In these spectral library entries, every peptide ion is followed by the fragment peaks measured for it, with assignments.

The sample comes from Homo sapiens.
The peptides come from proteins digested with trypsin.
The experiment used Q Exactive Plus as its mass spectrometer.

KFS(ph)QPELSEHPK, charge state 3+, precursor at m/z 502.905
120.081|8 Imm-F
127.086|43
129.102|51 y(1)-18
136.062|100
139.086|5
143.117|4
147.112|19 y(1)
149.044|15
152.056|63
153.102|5
155.082|30
157.843|4
167.058|37
175.119|28
180.088|6
184.073|4
196.106|4
199.109|14
199.652|4
203.104|4
227.102|20
235.117|8
239.095|18
244.165|40 y(2)
260.197|5
267.109|5
276.170|30 b(2)
281.046|4
282.140|45
299.061|97
303.913|4
304.678|7
312.049|19
316.669|11
330.060|8
330.667|44
336.129|8 internal SEH-18
344.975|26
354.139|30 internal SEH
359.027|10
363.211|7 y(3)-18
381.225|10 y(3)
389.380|5
415.035|27
428.223|6
433.716|7
453.754|6
456.223|29
473.251|56 b(4)-98
482.242|7
482.306|6
539.326|19
565.279|8
571.226|20 b(4)
597.299|57 y(5)
652.303|22
699.342|25 b(6)-98
710.381|62 y(6)
749.359|56
752.392|34
850.366|25
Probability correct: 99%

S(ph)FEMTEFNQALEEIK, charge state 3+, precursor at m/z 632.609
120.081|100 Imm-F
129.101|19 y(1)-18
130.085|10 y(1)-17
133.085|9
136.068|10
147.112|31 y(1)
160.076|9
182.119|4
187.073|4
189.101|31
197.129|5
203.102|5
213.086|5
217.096|21 b(2)-98
231.102|13
233.093|6 internal MT
237.104|6
243.132|18 internal LE
249.121|6
259.090|7 internal EE
260.196|47 y(2)
262.117|6 internal FN
285.062|5
300.134|12
315.072|8 b(2)
346.138|70 b(3)-98
372.175|34 internal LEE
387.069|5
389.238|9 y(3)
443.211|12 internal ALEE
444.113|21 b(3)
477.178|22 b(4)-98
500.264|18 y(4)-18
518.279|58 y(4)
560.214|9
578.224|12 b(5)-98
689.256|11
702.402|79 y(6)
707.265|34 b(6)-98
813.435|23 y(7)-17
830.458|25 y(7)
Probability correct: 99%

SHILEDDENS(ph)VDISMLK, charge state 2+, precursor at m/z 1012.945
130.085|4 y(1)-17
136.061|6
147.112|10 y(1)
152.059|7
167.087|5
179.092|3
183.149|2
195.088|5
197.103|7 a(2)
208.071|12
211.143|3
225.098|100 b(2)
248.159|3
258.090|6
260.196|9 y(2)
320.170|6 b(3)-18
338.181|73 b(3)
371.172|3
451.265|11 b(4)
456.152|11
478.269|21 y(4)
569.237|11
580.310|8 b(5)
591.352|16 y(5)
608.321|5
706.378|15 y(6)
723.350|5
810.365|6 b(7)
822.426|5
907.438|18
963.971|21
988.513|8 y(9)-98
1260.662|8
1347.599|11 y(12)-98
1357.718|27
1476.649|11 y(13)-98
1589.725|20 y(14)-98
1687.710|6 y(14)
Probability correct: 99%